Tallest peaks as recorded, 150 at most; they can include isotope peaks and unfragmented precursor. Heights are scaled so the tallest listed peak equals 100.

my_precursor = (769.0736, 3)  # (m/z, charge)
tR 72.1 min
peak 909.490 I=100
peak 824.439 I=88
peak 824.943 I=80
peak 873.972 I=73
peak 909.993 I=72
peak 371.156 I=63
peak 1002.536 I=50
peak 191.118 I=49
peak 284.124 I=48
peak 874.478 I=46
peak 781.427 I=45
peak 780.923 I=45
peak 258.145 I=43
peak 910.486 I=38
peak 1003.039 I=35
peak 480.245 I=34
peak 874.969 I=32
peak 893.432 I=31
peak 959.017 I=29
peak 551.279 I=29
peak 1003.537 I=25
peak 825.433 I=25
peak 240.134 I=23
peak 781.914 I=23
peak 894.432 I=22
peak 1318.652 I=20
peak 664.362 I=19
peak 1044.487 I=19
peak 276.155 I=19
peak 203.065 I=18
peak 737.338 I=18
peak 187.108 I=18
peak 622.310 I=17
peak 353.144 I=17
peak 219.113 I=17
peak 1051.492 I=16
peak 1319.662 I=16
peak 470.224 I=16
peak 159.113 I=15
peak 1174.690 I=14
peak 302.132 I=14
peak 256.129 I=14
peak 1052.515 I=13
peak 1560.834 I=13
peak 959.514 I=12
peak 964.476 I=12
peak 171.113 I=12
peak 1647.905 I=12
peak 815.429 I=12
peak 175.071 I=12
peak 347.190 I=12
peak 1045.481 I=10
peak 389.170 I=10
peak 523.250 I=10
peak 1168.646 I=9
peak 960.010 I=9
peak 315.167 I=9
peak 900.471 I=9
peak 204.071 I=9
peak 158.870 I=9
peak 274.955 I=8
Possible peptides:
- DSVSVAVSPSSDRLQILAGFEK (prob. 99%)
Modified residues: none
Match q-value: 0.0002
From protein: Aconitate hydratase, mitochondrial (ASPBRDRAFT_40905, A0A1L9UNG2)
Annotation:
276.155  y(2)
480.245  y(4)
551.279  y(5)
664.362  y(6)
1174.690  y(10)
1560.834  y(14)
780.923  y(14)++
824.439  y(15)++
873.972  y(16)++
909.490  y(17)++
959.017  y(18)++
1002.536  y(19)++
203.065  b(2)
302.132  b(3)
389.170  b(4)
258.145  y(2)-H2O
815.429  y(15)-H2O++
900.471  y(17)-H2O++
284.124  b(3)-H2O
371.156  b(4)-H2O
470.224  b(5)-H2O
175.071  a(2)
159.113  int. SV-CO
171.113  int. VA
187.108  int. SV
781.427  y(14)++ isotope
824.943  y(15)++ isotope
874.478  y(16)++ isotope
909.993  y(17)++ isotope
959.514  y(18)++ isotope
960.010  y(18)++ 2nd isotope
1003.039  y(19)++ isotope
1003.537  y(19)++ 2nd isotope

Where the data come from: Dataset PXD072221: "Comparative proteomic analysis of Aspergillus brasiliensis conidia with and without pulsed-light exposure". Organism of origin: Aspergillus brasiliensis CBS 101740. Experimental condition: strain: CBS 101740; material: conidia; treatment: pulsed light; dose: 1.24 J/cm2. Proteins were subjected to digestion with trypsin. For these measurements the instrument was Q Exactive HF.